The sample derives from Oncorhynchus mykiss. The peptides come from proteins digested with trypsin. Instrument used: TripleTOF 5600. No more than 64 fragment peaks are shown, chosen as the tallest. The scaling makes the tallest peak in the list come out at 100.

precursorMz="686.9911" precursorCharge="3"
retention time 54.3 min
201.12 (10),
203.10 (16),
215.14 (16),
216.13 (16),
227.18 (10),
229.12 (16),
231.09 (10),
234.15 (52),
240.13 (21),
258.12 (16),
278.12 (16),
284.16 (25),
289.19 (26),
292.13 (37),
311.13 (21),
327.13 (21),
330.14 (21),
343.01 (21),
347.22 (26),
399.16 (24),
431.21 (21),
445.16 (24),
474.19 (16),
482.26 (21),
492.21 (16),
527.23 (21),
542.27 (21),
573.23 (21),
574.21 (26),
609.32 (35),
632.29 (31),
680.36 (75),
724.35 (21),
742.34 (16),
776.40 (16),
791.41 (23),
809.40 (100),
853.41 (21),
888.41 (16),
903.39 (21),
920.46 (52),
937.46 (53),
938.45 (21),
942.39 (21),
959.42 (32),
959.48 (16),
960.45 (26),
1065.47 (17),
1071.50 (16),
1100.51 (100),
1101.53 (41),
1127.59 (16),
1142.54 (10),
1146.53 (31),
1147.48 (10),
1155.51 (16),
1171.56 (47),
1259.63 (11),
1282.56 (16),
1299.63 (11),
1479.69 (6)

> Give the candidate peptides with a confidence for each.
  TTVENSQQAYQEAFDISK | 0.99

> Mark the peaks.
y2 (234.15), y3 (347.22), y5 (609.32), y6 (680.36), y7 (809.40), y8 (937.46), y9 (1100.51), y10 (1171.56), y11 (1299.63), b2 (203.10), b4 (431.21), b6 (632.29), b8 (888.41), y2-18 (216.13), b3-18 (284.16), b7-18 (742.34), internal-TV (201.12), internal-NSQ (330.14)

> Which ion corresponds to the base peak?
Peak m/z 809.40 -> y7: the last 7 residues (EAFDISK), charge 1+.

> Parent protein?
14-3-3 protein beta/alpha-1 (Q6UFZ9), residues 140 to 157 (not unique: other genes encoding it, 3).

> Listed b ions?
b2, b4, b6 and b8.